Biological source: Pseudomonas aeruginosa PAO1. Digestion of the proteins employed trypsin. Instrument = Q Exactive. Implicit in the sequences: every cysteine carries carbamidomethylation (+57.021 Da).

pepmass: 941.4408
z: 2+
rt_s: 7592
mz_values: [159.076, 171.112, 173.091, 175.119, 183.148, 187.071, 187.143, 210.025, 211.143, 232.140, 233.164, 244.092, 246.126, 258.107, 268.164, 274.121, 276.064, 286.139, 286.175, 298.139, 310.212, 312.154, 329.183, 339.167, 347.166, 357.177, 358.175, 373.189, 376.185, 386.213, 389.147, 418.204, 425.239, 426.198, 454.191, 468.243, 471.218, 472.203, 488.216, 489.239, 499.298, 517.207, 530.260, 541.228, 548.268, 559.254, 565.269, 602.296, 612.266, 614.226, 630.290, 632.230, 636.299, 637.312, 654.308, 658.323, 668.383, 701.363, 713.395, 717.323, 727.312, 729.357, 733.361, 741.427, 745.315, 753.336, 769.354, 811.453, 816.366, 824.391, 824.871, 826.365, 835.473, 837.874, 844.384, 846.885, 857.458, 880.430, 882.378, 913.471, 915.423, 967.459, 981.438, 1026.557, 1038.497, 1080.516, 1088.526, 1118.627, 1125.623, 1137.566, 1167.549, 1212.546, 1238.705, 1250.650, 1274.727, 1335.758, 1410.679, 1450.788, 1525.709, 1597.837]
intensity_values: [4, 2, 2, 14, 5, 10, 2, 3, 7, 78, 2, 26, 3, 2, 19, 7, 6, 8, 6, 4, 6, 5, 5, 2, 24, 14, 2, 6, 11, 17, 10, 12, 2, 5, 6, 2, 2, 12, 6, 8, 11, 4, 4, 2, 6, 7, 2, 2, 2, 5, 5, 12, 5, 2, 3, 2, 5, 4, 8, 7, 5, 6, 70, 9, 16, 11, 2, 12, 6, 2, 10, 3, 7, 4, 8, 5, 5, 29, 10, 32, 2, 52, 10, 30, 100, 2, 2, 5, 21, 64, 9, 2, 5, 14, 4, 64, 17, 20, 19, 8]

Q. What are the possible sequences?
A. DAGLDCLVASFPFAAN(deam)GR
Match confidence: 99%

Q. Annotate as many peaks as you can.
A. 175.119 [y1], 232.140 [y2], 347.166 [y3], 418.204 [y4], 489.239 [y5], 733.361 [y7], 880.430 [y8], 967.459 [y9], 1038.497 [y10], 1137.566 [y11], 1250.650 [y12], 1410.679 [y13], 1525.709 [y14], 187.071 [b2], 244.092 [b3], 357.177 [b4], 472.203 [b5], 632.230 [b6], 745.315 [b7], 844.384 [b8], 915.423 [b9], 339.167 [b4-H2O], 454.191 [b5-H2O], 614.226 [b6-H2O], 727.312 [b7-H2O], 159.076 [a2], 329.183 [a4], 717.323 [a7], 171.112 [GL internal], 246.126 [CL-CO internal], 258.107 [AAN(deam) internal], 274.121 [CL internal], 276.064 [DC internal], 286.139 [GLD internal], 373.189 [CLV internal], 389.147 [LDC internal], 488.216 [DCLV internal], 559.254 [PFAAN(deam)G internal]